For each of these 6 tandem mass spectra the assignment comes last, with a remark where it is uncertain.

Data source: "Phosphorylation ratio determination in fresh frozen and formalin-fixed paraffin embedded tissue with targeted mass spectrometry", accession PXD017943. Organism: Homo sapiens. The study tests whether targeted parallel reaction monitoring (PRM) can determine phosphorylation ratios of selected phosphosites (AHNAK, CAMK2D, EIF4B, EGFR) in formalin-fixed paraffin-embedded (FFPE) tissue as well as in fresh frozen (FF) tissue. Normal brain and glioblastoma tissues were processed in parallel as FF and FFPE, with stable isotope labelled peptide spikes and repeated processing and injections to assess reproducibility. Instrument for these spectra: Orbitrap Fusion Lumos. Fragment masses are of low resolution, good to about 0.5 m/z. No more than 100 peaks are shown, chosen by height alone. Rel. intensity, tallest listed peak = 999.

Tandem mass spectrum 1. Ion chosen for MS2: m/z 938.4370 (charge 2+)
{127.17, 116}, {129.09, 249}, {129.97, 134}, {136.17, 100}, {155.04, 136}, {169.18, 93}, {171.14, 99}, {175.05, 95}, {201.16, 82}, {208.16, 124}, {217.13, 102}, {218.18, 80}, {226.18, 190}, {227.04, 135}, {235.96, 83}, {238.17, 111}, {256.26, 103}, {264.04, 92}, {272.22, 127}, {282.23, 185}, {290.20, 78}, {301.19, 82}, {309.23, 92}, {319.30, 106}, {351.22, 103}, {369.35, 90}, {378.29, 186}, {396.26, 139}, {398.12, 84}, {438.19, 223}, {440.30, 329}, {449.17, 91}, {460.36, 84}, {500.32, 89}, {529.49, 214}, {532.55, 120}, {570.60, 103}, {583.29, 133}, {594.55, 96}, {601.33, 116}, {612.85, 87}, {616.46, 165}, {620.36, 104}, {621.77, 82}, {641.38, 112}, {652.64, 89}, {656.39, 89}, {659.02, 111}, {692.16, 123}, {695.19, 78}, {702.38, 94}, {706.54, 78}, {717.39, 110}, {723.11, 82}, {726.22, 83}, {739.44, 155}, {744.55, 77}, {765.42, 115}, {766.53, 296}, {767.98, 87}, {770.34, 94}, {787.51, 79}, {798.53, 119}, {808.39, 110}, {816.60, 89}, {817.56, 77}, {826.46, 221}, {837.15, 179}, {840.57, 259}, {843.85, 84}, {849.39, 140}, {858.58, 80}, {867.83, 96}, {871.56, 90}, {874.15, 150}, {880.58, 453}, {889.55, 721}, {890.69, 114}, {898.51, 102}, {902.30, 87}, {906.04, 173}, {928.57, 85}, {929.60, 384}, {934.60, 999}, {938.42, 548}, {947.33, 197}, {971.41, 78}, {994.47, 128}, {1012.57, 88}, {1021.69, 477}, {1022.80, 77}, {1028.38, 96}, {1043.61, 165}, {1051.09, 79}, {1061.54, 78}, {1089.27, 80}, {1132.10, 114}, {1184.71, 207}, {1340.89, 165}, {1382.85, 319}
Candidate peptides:
- GPAST(ph)PTYSPAPTQPAPR: tentative, 55%
- GPAS(ph)TPTYSPAPTQPAPR: tentative, 40%
Protein: Coiled-coil and C2 domain-containing protein 1A (CC2D1A, Q6P1N0)
Fragment ions under the best match:
* 127.17 = a2
* 136.17 = Y immonium
* 155.04 = b2
* 208.16 = b3-H2O
* 226.18 = b3
* 272.22 = y2
* 396.26 = b5-H3PO4
* 440.30 = y4
* 692.16 = y13^2+ or b7
* 766.53 = y7
* 889.55 = prec-H3PO4^2+
* 929.60 = prec-H2O^2+
* 934.60 = y9
* 1012.57 = b11-H3PO4
* 1021.69 = y10
* 1022.80 = y10 isotope
* 1184.71 = y11
* 1382.85 = y13

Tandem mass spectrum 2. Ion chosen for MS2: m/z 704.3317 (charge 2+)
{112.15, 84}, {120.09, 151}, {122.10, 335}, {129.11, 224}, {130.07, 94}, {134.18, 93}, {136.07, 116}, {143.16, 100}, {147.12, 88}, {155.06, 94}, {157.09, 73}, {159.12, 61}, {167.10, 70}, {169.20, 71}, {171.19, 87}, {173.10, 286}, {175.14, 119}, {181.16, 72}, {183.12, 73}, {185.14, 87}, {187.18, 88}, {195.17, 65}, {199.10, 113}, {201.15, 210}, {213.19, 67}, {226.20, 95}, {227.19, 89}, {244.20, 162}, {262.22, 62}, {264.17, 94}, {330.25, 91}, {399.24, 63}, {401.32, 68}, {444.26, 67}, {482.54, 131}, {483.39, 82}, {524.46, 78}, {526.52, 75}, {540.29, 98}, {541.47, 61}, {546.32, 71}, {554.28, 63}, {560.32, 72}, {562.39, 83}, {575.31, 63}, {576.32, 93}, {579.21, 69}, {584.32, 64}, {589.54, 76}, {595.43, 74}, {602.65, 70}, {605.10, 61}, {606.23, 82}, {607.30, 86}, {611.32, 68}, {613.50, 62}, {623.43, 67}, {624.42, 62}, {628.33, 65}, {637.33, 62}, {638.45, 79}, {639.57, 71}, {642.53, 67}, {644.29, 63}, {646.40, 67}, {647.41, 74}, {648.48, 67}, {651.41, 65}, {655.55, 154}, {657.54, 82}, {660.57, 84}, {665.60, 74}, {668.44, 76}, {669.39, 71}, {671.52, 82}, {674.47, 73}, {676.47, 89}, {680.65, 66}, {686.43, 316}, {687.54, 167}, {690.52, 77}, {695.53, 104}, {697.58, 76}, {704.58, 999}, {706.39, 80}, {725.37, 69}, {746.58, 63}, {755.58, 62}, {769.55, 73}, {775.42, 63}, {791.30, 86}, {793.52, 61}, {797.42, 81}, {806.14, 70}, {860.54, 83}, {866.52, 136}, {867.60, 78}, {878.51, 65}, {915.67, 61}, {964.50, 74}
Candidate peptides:
- SLENPT(ph)PPFTPK: good, 95%
- SLENPTPPFT(ph)PK: speculative, 5%
Protein: Rho guanine nucleotide exchange factor 11 (ARHGEF11, O15085)
Fragment ions under the best match:
* 120.09 = F immonium
* 129.11 = y1-H2O
* 147.12 = y1
* 173.10 = a2
* 183.12 = b2-H2O
* 201.15 = b2
* 226.20 = y2-H2O
* 244.20 = y2
* 330.25 = b3
* 444.26 = b4
* 589.54 = y5
* 655.55 = prec-H3PO4^2+
* 686.43 = y6
* 687.54 = y6 isotope
* 695.53 = prec-H2O^2+
* 769.55 = y7-H3PO4
* 866.52 = y8-H3PO4
* 964.50 = y8

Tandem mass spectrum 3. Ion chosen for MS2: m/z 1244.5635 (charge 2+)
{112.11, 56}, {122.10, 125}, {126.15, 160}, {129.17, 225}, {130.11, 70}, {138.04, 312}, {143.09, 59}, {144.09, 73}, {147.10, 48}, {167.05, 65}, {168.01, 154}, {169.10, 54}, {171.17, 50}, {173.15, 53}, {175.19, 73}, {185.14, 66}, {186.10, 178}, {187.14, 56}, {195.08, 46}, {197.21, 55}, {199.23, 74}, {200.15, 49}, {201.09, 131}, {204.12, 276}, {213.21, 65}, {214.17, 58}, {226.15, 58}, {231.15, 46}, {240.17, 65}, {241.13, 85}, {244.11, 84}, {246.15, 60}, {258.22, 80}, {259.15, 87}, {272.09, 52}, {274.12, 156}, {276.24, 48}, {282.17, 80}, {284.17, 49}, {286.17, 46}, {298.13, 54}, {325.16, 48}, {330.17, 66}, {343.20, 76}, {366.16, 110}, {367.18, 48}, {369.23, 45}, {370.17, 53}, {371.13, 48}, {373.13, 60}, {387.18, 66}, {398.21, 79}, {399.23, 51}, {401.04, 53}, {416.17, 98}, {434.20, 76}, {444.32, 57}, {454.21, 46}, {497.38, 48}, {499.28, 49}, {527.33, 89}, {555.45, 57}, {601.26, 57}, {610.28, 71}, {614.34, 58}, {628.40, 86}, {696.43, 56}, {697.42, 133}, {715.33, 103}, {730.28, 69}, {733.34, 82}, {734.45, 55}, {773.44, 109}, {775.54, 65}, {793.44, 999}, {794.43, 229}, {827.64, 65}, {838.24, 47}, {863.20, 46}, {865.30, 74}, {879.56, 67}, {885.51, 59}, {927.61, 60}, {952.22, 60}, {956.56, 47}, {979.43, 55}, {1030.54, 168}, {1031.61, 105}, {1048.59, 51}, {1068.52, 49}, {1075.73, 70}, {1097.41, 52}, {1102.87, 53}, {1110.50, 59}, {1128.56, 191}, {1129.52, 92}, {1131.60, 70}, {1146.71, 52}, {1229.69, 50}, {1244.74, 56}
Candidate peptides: unidentified

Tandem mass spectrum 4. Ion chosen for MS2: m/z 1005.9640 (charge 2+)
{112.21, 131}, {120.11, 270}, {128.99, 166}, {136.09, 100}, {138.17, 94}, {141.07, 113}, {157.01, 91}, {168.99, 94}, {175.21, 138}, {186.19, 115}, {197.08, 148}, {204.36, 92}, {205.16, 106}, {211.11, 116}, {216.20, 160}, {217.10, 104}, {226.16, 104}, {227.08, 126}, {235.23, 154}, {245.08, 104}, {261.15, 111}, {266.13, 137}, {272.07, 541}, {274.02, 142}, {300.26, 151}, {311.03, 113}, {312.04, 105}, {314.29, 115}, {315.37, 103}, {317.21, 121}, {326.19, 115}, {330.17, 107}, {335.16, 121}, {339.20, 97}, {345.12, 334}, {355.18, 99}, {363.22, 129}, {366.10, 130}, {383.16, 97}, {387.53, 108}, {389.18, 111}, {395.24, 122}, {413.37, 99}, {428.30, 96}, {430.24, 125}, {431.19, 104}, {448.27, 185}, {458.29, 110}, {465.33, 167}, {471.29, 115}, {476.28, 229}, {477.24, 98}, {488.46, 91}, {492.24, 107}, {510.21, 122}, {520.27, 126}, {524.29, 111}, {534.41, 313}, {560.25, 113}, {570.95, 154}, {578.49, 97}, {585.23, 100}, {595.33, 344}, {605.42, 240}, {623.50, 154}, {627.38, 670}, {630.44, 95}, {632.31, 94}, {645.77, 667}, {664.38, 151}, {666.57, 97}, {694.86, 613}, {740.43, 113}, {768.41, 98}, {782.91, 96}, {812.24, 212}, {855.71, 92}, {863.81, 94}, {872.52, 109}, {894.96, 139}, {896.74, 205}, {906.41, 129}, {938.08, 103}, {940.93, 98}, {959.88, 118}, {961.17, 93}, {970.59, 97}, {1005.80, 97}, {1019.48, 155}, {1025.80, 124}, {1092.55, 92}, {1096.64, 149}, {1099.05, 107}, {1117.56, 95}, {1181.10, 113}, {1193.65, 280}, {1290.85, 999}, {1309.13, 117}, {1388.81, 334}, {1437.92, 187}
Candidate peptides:
- GASFLFPPAESLS(ph)PEEPR: good, 90%
- GASFLFPPAES(ph)LSPEEPR: speculative, 10%
Protein: Inositol-trisphosphate 3-kinase B (ITPKB, P27987)
Fragment ions under the best match:
* 120.11 = F immonium
* 128.99 = b2
* 175.21 = y1
* 216.20 = b3
* 272.07 = y2
* 335.16 = a4
* 345.12 = b4-H2O
* 363.22 = b4
* 448.27 = a5
* 458.29 = b5-H2O
* 476.28 = b5
* 477.24 = b5 isotope
* 595.33 = a6
* 605.42 = b6-H2O
* 623.50 = b6
* 627.38 = y5
* 694.86 = y12^2+
* 768.41 = y13^2+
* 1096.64 = y10-H3PO4
* 1193.65 = y11-H3PO4
* 1290.85 = y12-H3PO4
* 1388.81 = y12

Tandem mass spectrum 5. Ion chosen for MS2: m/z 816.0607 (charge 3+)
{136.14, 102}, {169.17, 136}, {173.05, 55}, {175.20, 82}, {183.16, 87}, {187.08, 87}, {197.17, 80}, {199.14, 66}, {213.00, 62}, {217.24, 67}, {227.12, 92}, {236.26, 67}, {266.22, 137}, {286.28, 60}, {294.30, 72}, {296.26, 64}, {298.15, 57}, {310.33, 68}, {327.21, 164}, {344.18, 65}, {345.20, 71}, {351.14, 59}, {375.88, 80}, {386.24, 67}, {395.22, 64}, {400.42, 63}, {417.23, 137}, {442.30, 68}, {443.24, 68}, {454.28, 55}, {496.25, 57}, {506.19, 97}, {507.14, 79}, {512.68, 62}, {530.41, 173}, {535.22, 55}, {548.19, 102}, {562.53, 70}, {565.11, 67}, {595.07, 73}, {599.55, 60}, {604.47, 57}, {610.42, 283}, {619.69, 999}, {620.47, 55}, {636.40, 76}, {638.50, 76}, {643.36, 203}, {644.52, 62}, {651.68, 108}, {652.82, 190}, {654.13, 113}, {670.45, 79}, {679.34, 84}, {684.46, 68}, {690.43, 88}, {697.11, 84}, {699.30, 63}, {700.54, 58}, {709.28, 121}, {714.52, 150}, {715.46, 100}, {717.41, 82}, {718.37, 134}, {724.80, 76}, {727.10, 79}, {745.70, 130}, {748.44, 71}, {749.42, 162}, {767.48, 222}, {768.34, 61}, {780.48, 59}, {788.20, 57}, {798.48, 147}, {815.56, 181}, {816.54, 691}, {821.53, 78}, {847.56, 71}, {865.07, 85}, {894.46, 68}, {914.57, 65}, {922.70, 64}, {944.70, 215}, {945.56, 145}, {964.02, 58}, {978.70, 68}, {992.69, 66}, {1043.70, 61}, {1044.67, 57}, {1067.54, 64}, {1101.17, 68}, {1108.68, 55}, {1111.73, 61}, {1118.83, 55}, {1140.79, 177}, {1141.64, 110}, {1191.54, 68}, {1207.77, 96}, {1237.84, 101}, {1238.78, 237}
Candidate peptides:
- LSES(ph)PASLPSC(cam)PPVETALINQR: tentative, 60%
- LS(ph)ESPASLPSC(cam)PPVETALINQR: speculative, 25%
- LSESPAS(ph)LPSC(cam)PPVETALINQR: speculative, 10%
Protein: Autophagy-related protein 2 homolog A (ATG2A, Q2TAZ0)
Fragment ions under the best match:
* 175.20 = y1
* 183.16 = b2-H2O
* 286.28 = y2-NH3
* 417.23 = y3
* 496.25 = b5-H3PO4
* 530.41 = y4
* 610.42 = y11-H2O^2+
* 619.69 = y11^2+
* 643.36 = y5
* 644.52 = y5 isotope
* 654.13 = b12^2+
* 690.43 = y12-H2O^2+
* 714.52 = y6
* 767.48 = b8-H3PO4 or b15-H3PO4^2+
* 798.48 = y7-NH3
* 944.70 = y8
* 945.56 = y8 isotope
* 1043.70 = y9
* 1111.73 = b11-H3PO4
* 1140.79 = y10
* 1141.64 = y10 isotope
* 1237.84 = y11

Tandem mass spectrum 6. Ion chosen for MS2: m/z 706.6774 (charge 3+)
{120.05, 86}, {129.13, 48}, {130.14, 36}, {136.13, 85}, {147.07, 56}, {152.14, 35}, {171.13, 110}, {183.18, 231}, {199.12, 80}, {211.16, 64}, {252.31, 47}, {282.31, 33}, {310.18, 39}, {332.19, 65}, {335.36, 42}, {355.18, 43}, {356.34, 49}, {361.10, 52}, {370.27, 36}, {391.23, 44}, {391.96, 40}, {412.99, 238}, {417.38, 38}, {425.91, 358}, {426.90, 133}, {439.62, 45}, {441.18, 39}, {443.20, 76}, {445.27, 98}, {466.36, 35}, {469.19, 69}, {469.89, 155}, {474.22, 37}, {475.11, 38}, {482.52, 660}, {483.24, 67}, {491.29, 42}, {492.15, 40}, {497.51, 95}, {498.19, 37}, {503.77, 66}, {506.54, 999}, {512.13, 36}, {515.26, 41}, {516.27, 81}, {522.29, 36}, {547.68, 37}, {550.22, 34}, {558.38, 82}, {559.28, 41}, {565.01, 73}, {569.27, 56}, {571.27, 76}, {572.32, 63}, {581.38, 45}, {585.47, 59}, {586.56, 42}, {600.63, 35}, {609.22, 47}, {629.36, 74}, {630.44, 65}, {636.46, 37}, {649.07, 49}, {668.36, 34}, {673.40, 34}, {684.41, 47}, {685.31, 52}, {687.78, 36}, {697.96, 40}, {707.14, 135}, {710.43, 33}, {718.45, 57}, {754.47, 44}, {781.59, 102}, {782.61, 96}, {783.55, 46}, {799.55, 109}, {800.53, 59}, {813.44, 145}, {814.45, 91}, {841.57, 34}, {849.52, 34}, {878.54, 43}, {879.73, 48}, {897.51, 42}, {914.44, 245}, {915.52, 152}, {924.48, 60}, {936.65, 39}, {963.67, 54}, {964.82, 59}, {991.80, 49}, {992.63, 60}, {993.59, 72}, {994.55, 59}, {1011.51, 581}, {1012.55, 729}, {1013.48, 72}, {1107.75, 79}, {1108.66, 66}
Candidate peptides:
- LPAYLATS(ph)PIPTEDQFFK: fair, 65%
- LPAYLAT(ph)SPIPTEDQFFK: speculative, 30%
Protein: Phosphatidate phosphatase LPIN2 (LPIN2, Q92539)
Fragment ions under the best match:
* 120.05 = F immonium
* 129.13 = y1-H2O
* 136.13 = Y immonium
* 147.07 = y1
* 183.18 = a2
* 211.16 = b2
* 282.31 = b3
* 441.18 = y3
* 445.27 = b4
* 506.54 = y8^2+
* 558.38 = b5
* 569.27 = y4
* 629.36 = b6
* 684.41 = y5
* 799.55 = b8-H3PO4
* 800.53 = b8-H3PO4 isotope
* 813.44 = y6
* 814.45 = y6 isotope
* 914.44 = y7
* 915.52 = y7 isotope
* 1011.51 = y8